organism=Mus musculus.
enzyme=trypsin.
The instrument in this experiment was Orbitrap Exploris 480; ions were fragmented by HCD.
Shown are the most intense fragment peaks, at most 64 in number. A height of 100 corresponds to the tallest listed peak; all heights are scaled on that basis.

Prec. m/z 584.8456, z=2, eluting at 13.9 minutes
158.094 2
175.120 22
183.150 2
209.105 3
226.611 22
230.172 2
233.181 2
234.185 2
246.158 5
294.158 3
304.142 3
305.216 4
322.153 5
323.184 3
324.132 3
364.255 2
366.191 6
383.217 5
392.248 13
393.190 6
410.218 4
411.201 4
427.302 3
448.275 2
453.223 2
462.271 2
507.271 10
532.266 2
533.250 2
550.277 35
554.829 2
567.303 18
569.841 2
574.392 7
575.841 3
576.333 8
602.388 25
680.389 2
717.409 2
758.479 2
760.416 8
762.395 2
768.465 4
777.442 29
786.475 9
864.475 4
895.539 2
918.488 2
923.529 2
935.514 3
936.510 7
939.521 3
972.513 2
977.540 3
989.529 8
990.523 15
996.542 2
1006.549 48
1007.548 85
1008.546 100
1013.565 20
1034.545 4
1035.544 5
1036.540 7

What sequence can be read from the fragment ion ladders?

The precursor, m/z 584.8456 with charge state 2+, has neutral mass 1167.677 Da.

y series from the C-terminal end, starting value H2O + H+ (19.018):
y1 175.120: +156.102 = R
y2 246.158: +71.038 = A
y3 383.217: +137.059 = H
y5 567.303: +184.086 = a gap that fits P + S (order open)
y6 680.389: +113.086 = L/I
y7 777.442: +97.053 = P
MH+ - last y ion: 391.24 = S with the terminal +304.21

b-ion series, N-terminus onward, starting at 1.007 (a proton):
b1 392.248: +391.241 = S with the terminal +304.21
b3 602.388: +210.140 = a gap that fits L/I + P (order open)
b5 786.475: +184.087 = a gap that fits P + S (order open)
b6 923.529: +137.054 = H
Step from the final b ion to the whole peptide (MH+ - H2O): 227.14 = a gap that fits A + R, or L/I + N, or Q + V (order open)

Result: [+304.2071]-SPL<184.087>HAR, incomplete where a mass is shown. Mass does not tell L from I, so L stands for either.

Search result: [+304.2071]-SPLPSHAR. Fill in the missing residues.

184.087 = PS (calculated 184.085)
Total: 1167.668 Da calculated, 1167.677 Da from the precursor.

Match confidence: almost certain, 99%
Fragment ions:
ion	m/z
y1-NH3	158.094
y1	175.120
y2	246.158
internal PSH-H2O	304.142
cleaved tag	305.216
internal PSH	322.153
a1	364.255
y3-NH3	366.191
y3	383.217
b1	392.248
internal PSHA	393.190
y4-NH3	453.223
b6++	462.271
y5-NH3	550.277
y5	567.303
a3	574.392
precursor-H2O++	575.841
precursor-NH3++	576.333
b3	602.388
y6	680.389
a5	758.479
y7-NH3	760.416
b5-H2O	768.465
y7	777.442
b5	786.475
a6	895.539
b6	923.529